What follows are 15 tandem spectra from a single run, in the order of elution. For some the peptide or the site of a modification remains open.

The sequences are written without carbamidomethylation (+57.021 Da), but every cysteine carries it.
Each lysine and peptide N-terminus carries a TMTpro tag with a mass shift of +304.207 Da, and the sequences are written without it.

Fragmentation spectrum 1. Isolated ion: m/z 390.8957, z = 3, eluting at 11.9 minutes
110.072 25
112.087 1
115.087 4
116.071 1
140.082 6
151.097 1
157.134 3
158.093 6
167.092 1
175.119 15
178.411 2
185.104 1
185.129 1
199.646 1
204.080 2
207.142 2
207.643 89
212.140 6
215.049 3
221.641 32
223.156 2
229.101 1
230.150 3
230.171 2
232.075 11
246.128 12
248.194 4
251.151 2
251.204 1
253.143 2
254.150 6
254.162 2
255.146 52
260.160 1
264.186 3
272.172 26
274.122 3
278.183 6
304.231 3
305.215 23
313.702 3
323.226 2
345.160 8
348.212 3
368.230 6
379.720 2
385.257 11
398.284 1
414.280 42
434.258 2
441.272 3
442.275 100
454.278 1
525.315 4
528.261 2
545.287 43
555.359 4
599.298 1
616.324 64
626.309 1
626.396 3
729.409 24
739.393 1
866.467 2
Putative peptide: HLACLPR - 0.99
Modified residues: only the fixed ones | Calculated mass: 1169.6664 Da | Intensity explained: 76% | Protein: Metalloproteinase inhibitor 1 (TIMP1, P01033) | Species: Homo sapiens
Fragment annotation: H immonium 110.072; R-NH3 immonium 112.087; internal LA-CO 157.134; y1-NH3 158.093; y1 175.119; internal LA 185.129; internal AC-CO 204.080; b1++ 221.641; internal AC 232.075; internal CL-CO 246.128; y2-H2O 254.162; y2-NH3 255.146; y2 272.172; internal CL 274.122; b2++ 278.183; tag ion 305.215; b3++ 313.702; internal LAC 345.160; y3-NH3 368.230; y3 385.257; a1 414.280; b1 442.275; y4-NH3 528.261; y4 545.287; b2 555.359; y5-NH3 599.298; y5 616.324; b3 626.396; y6 729.409

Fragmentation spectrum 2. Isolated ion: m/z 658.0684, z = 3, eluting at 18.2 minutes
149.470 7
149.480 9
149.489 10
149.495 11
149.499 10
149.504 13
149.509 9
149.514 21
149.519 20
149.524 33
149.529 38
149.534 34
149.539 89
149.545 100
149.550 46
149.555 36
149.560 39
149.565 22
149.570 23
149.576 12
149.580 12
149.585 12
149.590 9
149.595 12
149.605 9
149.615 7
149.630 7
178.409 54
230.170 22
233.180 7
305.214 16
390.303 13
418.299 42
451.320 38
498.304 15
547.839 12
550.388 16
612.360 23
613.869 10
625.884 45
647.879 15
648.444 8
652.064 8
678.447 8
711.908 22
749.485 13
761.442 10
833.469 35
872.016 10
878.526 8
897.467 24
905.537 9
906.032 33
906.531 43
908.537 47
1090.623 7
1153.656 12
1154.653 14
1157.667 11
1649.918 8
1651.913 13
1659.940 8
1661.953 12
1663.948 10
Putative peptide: KEEVEAQVK - 0.90
Modified residues: only the fixed ones | Calculated mass: 1971.1822 Da | Intensity explained: 15%
Fragment annotation: tag ion 305.214; y1 451.320; b3++ 498.304; b4++ 547.839; y2 550.388; b5++ 612.360; b6++ 647.879; prec-H2O+++ 652.064; y3 678.447; b7++ 711.908; y4 749.485; b8++ 761.442; y5 878.526

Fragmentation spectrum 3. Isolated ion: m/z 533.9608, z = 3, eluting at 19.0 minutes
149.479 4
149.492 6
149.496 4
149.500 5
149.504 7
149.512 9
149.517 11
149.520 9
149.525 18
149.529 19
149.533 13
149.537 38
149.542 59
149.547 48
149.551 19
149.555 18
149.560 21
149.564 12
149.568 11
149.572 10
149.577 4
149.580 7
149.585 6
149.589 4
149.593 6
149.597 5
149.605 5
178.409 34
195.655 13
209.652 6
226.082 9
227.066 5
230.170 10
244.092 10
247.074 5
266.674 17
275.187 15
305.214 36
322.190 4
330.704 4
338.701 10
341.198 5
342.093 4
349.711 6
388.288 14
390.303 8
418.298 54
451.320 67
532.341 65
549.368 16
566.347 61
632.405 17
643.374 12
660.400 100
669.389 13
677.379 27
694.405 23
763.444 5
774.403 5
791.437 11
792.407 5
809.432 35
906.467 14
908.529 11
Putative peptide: LNQMDQDK - 0.99
Modified residues: only the fixed ones | Calculated mass: 1598.8583 Da | Intensity explained: 50% | Protein: DNA replication licensing factor MCM2 (MCM2, P49736) | Species: Homo sapiens
Fragment annotation: internal DQ 244.092; internal MD 247.074; tag ion 305.214; y3-H2O++ 338.701; a1 390.303; b1 418.298; y1 451.320; b2 532.341; y2 566.347; a3 632.405; b3-NH3 643.374; b3 660.400; y3-NH3 677.379; y3 694.405; a4 763.444; b4 791.437; y4-NH3 792.407; y4 809.432; b5 906.467

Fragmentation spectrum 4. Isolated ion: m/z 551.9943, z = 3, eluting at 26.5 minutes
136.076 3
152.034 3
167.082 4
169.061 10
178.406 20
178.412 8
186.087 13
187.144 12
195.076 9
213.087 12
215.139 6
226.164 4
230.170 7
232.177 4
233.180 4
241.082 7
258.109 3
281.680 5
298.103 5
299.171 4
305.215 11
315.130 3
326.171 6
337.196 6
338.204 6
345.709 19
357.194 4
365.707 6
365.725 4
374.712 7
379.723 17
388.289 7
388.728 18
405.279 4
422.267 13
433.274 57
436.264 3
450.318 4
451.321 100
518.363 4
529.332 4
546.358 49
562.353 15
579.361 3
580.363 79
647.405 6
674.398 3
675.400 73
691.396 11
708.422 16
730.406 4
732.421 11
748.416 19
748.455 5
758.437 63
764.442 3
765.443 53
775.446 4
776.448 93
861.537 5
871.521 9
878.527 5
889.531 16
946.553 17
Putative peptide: QLETLGQEK - 0.99
Modified residues: only the fixed ones | Calculated mass: 1652.9594 Da | Intensity explained: 78% | Protein: Keratin, type II cytoskeletal 8 (KRT8, P05787) | Species: Homo sapiens
Fragment annotation: internal GQ 186.087; internal TL-CO 187.144; internal TL 215.139; y1++ 226.164; internal QE 258.109; y2-H2O++ 281.680; internal LGQ 299.171; tag ion 305.215; internal GQE 315.130; y3-H2O++ 345.709; y4-NH3++ 374.712; a1 405.279; b1 433.274; y1 451.321; a2 518.363; b2-NH3 529.332; b2 546.358; y2-H2O 562.353; y2 580.363; a3 647.405; b3 675.400; y3-NH3 691.396; y3 708.422; y4-NH3 748.416; a4 748.455; b4-H2O 758.437; y4 765.443; b4 776.448; a5 861.537; b5-H2O 871.521; y5 878.527; b5 889.531; b6 946.553

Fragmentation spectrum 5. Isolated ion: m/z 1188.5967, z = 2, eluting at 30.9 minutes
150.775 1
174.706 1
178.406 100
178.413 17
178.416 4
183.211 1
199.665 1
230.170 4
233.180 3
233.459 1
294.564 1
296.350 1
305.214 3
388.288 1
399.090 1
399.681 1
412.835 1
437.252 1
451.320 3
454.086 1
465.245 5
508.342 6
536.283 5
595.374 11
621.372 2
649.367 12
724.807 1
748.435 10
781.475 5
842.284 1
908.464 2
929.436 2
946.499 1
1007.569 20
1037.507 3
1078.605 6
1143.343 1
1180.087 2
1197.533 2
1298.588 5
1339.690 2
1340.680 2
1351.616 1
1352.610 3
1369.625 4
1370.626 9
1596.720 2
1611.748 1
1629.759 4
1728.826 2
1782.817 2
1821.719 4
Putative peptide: CALVCECTAPESVSGK - 0.99
Modified residues: only the fixed ones | Calculated mass: 2375.1780 Da | Intensity explained: 38% | Protein: Inositol polyphosphate 4-phosphatase type II (INPP4B, O15327) | Species: Homo sapiens
Fragment annotation: tag ion 305.214; a1 437.252; y1 451.320; b1 465.245; y2 508.342; b2 536.283; y3 595.374; a3 621.372; b3 649.367; b4 748.435; y5 781.475; b5 908.464; y7 1007.569; b6 1037.507; y8 1078.605; prec-NH3++ 1180.087; b7 1197.533; b8 1298.588; y10 1339.690; b9-H2O 1351.616; b9 1369.625

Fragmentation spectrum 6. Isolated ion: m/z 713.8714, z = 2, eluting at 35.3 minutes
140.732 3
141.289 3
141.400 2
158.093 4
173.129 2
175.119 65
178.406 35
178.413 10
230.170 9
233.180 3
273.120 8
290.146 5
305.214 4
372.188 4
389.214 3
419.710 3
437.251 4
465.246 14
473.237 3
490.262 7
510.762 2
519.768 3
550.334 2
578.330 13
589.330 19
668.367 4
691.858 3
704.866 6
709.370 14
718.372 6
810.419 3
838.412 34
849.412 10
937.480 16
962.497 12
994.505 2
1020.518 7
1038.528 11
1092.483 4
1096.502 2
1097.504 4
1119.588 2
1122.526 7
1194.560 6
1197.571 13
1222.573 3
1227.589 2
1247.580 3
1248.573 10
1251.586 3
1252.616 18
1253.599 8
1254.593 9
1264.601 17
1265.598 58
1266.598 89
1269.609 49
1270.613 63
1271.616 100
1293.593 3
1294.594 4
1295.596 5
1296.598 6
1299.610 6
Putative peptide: CLMEVTVDR - 0.99
Modified residues: only the fixed ones | Calculated mass: 1425.7281 Da | Intensity explained: 35% | Protein: E3 ubiquitin-protein ligase UBR5 (UBR5, O95071) | Species: Homo sapiens
Fragment annotation: y1-NH3 158.093; y1 175.119; y2-NH3 273.120; y2 290.146; tag ion 305.214; y3-NH3 372.188; y3 389.214; a1 437.251; b1 465.246; y4-NH3 473.237; y4 490.262; a2 550.334; b2 578.330; y5 589.330; prec-H2O++ 704.866; b3 709.370; y6 718.372; a4 810.419; b4 838.412; y7 849.412; b5 937.480; y8 962.497; b6-H2O 1020.518; b6 1038.528; b7-H2O 1119.588; b8 1252.616

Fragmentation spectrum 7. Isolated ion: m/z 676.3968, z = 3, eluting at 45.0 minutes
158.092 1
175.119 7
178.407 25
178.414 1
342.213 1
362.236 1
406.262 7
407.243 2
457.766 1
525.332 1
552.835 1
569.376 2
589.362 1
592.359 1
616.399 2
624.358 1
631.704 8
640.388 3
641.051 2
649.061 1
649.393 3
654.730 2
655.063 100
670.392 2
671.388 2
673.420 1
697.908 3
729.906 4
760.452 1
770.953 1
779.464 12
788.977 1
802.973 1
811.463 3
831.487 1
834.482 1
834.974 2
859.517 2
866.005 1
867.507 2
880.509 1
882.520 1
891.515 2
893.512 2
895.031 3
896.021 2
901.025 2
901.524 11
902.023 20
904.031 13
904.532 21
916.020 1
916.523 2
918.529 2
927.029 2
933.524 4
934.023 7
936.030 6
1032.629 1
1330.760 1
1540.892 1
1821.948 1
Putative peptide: TPLGSAM[+15.9949]LRPNPILAR - 0.90
Modified residues: oxidation on M7 | Calculated mass: 2026.1682 Da | Intensity explained: 48% | Protein: NF-kappa-B inhibitor beta (NFKBIB, Q15653) | Species: Homo sapiens
Fragment annotation: y1-NH3 158.092; y1 175.119; y6++ 342.213; b1 406.262; y9++ 525.332; y5 569.376; b3 616.399; b9++ 624.358; prec-CH4SO+++ 655.063; prec-H2O+++ 670.392; b4 673.420; b11++ 729.906; b5 760.452; y15-CH4SO++ 779.464; y15++ 811.463; b6 831.487; b13++ 834.974; b14++ 891.515; b15-NH3++ 918.529; b15++ 927.029; y9-NH3 1032.629

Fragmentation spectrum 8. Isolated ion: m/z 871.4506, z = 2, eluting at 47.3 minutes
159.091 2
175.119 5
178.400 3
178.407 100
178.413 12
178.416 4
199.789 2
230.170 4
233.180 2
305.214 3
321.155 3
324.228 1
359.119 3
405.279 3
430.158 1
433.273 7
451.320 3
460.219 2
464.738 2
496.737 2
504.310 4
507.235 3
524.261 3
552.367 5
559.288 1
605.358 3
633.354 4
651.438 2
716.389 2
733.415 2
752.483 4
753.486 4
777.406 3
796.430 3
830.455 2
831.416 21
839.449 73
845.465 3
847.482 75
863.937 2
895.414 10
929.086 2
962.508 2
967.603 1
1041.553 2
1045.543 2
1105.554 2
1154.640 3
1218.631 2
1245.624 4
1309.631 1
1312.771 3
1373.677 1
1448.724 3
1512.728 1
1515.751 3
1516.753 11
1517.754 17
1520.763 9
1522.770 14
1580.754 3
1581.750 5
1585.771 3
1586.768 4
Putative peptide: QAEM[+15.9949]DPILWYR - 0.99
Modified residues: oxidation on M4 | Calculated mass: 1740.8830 Da | Intensity explained: 49% | Protein: Zinc finger protein 609 (ZNF609, O15014) | Species: Homo sapiens
Fragment annotation: W immonium 159.091; y1 175.119; tag ion 305.214; y2-NH3 321.155; internal PIL 324.228; a1 405.279; b1 433.273; b2 504.310; y3-NH3 507.235; y3 524.261; a3 605.358; b3 633.354; b4-CH4SO 716.389; y6-NH3 830.455; b5-CH4SO 831.416; prec-CH4SO++ 839.449; y6 847.482; b5 895.414; y7 962.508; b7-CH4SO 1041.553; y8-CH4SO 1045.543; b7 1105.554; b8-CH4SO 1154.640; b8 1218.631; y10-CH4SO 1245.624; y10 1309.631

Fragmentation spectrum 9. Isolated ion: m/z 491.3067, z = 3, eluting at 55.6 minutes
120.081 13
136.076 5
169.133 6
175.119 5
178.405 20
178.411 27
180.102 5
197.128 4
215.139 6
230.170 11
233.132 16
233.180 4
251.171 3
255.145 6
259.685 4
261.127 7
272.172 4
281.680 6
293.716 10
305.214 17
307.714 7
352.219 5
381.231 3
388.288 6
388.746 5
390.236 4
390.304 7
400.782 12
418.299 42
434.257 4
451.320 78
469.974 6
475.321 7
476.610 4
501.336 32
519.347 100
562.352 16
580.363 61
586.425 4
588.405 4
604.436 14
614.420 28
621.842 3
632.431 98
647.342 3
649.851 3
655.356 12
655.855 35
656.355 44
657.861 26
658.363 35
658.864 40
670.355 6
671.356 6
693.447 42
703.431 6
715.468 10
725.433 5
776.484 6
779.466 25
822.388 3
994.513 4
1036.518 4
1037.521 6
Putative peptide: LTIM[+15.9949]LEK - 0.99
Modified residues: oxidation on M4 | Calculated mass: 1470.8977 Da | Intensity explained: 59% | Protein: 3'-5' exoribonuclease 1 (ERI1, Q8IV48) | Species: Homo sapiens
Fragment annotation: internal TI-H2O 197.128; internal TI 215.139; internal IM[+15.9949]-CO 233.132; internal IM[+15.9949] 261.127; y2-H2O++ 281.680; tag ion 305.214; a1 390.304; b1 418.299; y1 451.320; prec-CH4SO+++ 469.974; b2-H2O 501.336; b2 519.347; y2-H2O 562.352; y2 580.363; a3 604.436; b3-H2O 614.420; b3 632.431; y3 693.447; b4-CH4SO 715.468; y4-CH4SO 776.484; b4 779.466

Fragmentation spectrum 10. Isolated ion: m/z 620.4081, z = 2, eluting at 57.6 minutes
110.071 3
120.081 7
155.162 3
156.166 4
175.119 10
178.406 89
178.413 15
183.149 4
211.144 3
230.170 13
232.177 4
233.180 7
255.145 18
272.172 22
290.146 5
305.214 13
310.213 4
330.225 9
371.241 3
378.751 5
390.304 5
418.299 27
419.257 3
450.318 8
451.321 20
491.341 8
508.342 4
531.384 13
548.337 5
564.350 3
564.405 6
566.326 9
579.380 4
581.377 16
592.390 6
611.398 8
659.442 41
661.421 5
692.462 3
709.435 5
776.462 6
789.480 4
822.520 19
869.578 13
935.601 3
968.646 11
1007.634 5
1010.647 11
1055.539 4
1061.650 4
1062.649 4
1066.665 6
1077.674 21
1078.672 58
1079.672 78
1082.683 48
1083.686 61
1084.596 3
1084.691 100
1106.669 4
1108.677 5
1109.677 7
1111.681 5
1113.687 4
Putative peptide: LLQPLVPR - 0.99
Modified residues: only the fixed ones | Calculated mass: 1238.8035 Da | Intensity explained: 25% | Protein: ATP-dependent RNA helicase DDX51 (DDX51, Q8N8A6) | Species: Homo sapiens
Fragment annotation: y1 175.119; y2-NH3 255.145; y2 272.172; tag ion 305.214; internal PLV 310.213; y3 371.241; a1 390.304; b1 418.299; b2 531.384; y5-NH3 564.350; y5 581.377; prec-H2O++ 611.398; b3 659.442; y6 709.435; y7 822.520; b5 869.578; b6 968.646

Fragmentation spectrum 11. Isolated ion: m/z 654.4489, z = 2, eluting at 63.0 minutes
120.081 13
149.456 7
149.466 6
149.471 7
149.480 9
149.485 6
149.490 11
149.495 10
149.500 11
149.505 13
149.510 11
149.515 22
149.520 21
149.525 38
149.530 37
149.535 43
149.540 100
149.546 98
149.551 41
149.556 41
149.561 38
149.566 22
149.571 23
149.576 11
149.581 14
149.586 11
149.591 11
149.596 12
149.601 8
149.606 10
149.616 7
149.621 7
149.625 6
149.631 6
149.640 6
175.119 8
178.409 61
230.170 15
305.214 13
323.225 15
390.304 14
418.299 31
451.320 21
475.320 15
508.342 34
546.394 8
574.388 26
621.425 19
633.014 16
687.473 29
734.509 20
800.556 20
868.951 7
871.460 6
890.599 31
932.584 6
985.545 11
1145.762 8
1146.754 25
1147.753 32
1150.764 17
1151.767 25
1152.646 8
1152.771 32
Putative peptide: IGVLIGK - 0.99
Modified residues: only the fixed ones | Calculated mass: 1306.8834 Da | Intensity explained: 22% | Protein: Phosphatidylinositol 4,5-bisphosphate 3-kinase catalytic subunit beta isoform (PIK3CB, P42338) | Species: Homo sapiens
Fragment annotation: tag ion 305.214; a1 390.304; b1 418.299; y1 451.320; b2 475.320; y2 508.342; a3 546.394; b3 574.388; y3 621.425; b4 687.473; y4 734.509; b5 800.556; y6 890.599

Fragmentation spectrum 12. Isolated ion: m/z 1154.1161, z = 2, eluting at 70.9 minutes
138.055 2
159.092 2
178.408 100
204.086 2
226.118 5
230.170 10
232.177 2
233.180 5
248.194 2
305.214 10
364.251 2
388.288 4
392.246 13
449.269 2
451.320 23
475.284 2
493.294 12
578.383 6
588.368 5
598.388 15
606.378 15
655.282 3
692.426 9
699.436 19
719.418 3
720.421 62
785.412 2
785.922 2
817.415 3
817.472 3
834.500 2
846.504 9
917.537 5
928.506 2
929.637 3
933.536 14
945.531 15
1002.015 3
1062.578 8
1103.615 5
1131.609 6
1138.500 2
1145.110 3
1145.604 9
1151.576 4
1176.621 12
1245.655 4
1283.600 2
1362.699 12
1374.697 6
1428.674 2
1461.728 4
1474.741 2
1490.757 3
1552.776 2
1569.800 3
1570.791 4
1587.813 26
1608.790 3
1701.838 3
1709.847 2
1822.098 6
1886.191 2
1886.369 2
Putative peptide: STLNPQWNESFTFK - 0.99
Modified residues: only the fixed ones | Calculated mass: 2306.2192 Da | Intensity explained: 67% | Protein: Protein kinase C alpha type (PRKCA, P17252) | Species: Homo sapiens
Fragment annotation: W immonium 159.092; internal PQ 226.118; tag ion 305.214; a1 364.251; b1 392.246; y1 451.320; b2-H2O 475.284; b2 493.294; a3 578.383; b3-H2O 588.368; y2 598.388; b3 606.378; internal PQWNE 655.282; a4 692.426; y3 699.436; b4 720.421; b5 817.472; y4 846.504; a6 917.537; b6-NH3 928.506; y5 933.536; b6 945.531; y6 1062.578; a7 1103.615; b7 1131.609; prec-H2O++ 1145.110; prec-NH3++ 1145.604; y7 1176.621; b8 1245.655; y8 1362.699; b9 1374.697; b10 1461.728; y9 1490.757; y10-H2O 1569.800; y10-NH3 1570.791; y10 1587.813; b11 1608.790; b12 1709.847

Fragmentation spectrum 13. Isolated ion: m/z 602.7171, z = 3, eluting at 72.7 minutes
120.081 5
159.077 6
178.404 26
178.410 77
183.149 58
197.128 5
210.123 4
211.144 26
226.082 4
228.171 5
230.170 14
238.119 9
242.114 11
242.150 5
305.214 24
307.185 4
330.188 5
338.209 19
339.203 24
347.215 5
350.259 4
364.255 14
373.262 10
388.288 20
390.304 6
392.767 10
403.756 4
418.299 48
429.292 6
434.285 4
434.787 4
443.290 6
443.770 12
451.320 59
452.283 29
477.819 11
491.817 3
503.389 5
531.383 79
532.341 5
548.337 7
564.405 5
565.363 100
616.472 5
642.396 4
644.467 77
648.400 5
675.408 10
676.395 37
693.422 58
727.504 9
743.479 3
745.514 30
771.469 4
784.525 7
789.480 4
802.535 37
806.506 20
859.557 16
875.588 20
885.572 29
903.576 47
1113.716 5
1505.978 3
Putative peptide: LLLTGTPLQNK - 0.80 / ILLTGTPLQNK - 0.15
The I/L forms fit the peaks equally well.
Fragment annotation, taking the likeliest candidate: internal TG 159.077; internal PL-CO 183.149; internal PL 211.144; internal LQ 242.150; tag ion 305.214; internal PLQ 339.203; y3++ 347.215; a1 390.304; y4++ 403.756; b1 418.299; y5-NH3++ 443.770; y1 451.320; y5++ 452.283; a2 503.389; b2 531.383; y2-NH3 548.337; y2 565.363; a3 616.472; b3 644.467; y3-H2O 675.408; y3-NH3 676.395; y3 693.422; b4-H2O 727.504; b4 745.514; b5-H2O 784.525; y4-NH3 789.480; b5 802.535; y4 806.506; a6 875.588; b6-H2O 885.572; b6 903.576; b8 1113.716

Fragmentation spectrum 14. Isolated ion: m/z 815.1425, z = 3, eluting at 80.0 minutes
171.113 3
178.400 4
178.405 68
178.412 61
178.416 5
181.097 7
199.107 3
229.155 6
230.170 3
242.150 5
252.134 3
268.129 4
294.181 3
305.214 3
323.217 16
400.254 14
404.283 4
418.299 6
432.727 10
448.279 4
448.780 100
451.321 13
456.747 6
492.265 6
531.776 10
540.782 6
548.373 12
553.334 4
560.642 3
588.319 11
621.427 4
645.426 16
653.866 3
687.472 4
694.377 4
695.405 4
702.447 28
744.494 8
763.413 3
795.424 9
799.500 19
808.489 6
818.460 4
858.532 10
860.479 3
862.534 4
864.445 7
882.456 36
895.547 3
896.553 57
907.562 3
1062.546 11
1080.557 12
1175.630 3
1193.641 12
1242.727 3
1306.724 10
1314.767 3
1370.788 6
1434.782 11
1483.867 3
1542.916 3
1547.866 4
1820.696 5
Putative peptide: IM[+15.9949]ETSPTLLQIPPGPPK - 0.99
Modified residues: oxidation on M2 | Calculated mass: 2442.4053 Da | Intensity explained: 61% | Protein: Rab11 family-interacting protein 5 (RAB11FIP5, Q9BXF6) | Species: Homo sapiens
Fragment annotation: internal PT-CO 171.113; internal PT-H2O 181.097; internal PT 199.107; internal LQ 242.150; internal PPG 252.134; tag ion 305.214; y3++ 323.217; y5++ 400.254; b1 418.299; y6++ 448.780; y1 451.321; y2 548.373; internal PTLLQ 553.334; y3 645.426; b3 694.377; y4 702.447; b4 795.424; y5 799.500; b5-CH4SO 818.460; b5-H2O 864.445; b5 882.456; y6 896.553; b7-H2O 1062.546; b7 1080.557; b8-H2O 1175.630; b8 1193.641; b9-CH4SO 1242.727; b9 1306.724; b10-CH4SO 1370.788; b10 1434.782; b11-CH4SO 1483.867; b11 1547.866

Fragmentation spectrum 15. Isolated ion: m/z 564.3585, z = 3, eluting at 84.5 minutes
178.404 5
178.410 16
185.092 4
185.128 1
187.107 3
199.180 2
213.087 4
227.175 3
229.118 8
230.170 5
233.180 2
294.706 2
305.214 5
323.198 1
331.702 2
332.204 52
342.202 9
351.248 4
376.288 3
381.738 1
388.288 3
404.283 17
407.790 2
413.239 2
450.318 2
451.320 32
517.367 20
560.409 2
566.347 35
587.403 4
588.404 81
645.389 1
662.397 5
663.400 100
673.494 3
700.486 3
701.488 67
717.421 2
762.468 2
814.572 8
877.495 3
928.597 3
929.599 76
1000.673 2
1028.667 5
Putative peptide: VLALLDVPDK - 0.99
Modified residues: only the fixed ones | Calculated mass: 1690.0526 Da | Intensity explained: 90% | Protein: Golgi-resident adenosine 3',5'-bisphosphate 3'-phosphatase (BPNT2, Q9NX62) | Species: Homo sapiens
Fragment annotation: internal PD-CO 185.092; internal LA 185.128; internal LL-CO 199.180; internal PD 213.087; internal LL 227.175; internal LD 229.118; tag ion 305.214; y3-H2O++ 323.198; y3++ 332.204; internal LLD 342.202; a1 376.288; y4++ 381.738; b1 404.283; internal ALLD 413.239; y1 451.320; b2 517.367; a3 560.409; y2 566.347; b3 588.404; y3-H2O 645.389; y3 663.400; a4 673.494; b4 701.488; y4 762.468; b5 814.572; y5 877.495; b6 929.599; a7 1000.673; b7 1028.667

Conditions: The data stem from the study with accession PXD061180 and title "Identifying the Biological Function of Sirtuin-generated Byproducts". Sample: Homo sapiens. Conditions of this sample: strain: HCT116; material: cell lysate; extract: soluble fraction after 48-58 °C heat gradient; multiplexed treatments: water control, O-acetyl-ADP-ribose, ADP-ribose, nicotinamide, NAD, AMP (1 mM each). Digestion enzyme: trypsin. Acquired on Orbitrap Fusion Lumos with HCD.